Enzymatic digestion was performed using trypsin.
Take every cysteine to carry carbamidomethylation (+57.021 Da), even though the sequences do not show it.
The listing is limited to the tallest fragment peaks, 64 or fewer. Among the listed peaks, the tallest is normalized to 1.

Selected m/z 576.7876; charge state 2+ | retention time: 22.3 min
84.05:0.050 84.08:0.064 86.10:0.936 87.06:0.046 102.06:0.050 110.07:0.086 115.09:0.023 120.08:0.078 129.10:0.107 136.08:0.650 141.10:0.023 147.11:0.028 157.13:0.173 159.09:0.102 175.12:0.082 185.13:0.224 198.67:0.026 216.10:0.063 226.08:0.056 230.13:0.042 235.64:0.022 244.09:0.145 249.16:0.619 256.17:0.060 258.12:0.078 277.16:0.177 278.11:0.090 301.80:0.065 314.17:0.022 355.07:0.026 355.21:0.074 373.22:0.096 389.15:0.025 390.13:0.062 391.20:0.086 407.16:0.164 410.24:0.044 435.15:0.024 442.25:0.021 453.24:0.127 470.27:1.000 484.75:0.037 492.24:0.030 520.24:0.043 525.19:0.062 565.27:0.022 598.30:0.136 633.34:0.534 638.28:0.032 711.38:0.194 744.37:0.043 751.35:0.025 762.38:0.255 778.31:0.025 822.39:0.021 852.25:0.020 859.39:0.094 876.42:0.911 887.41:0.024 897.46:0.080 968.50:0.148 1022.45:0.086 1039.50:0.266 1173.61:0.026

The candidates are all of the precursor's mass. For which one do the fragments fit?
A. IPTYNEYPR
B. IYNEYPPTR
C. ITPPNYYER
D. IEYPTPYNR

Answer: B

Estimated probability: 0.99
Explained peaks:
175.12: y1
373.22: y3
470.27: y4
235.64: y4²⁺
633.34: y5
762.38: y6
876.42: y7
1039.50: y8
277.16: b2
391.20: b3
520.24: b4
355.21: y3-H2O
453.24: y4-NH3
744.37: y6-H2O
1022.45: y8-NH3
859.39: b7-H2O
249.16: a2
492.24: a4
216.10: internal-NE-CO
226.08: internal-NE-H2O
244.09: internal-NE
278.11: internal-YN
389.15: internal-YNE-H2O
407.16: internal-YNE
84.05: imm(E-H2O)
86.10: imm(L/I)
87.06: imm(N)
102.06: imm(E)
136.08: imm(Y)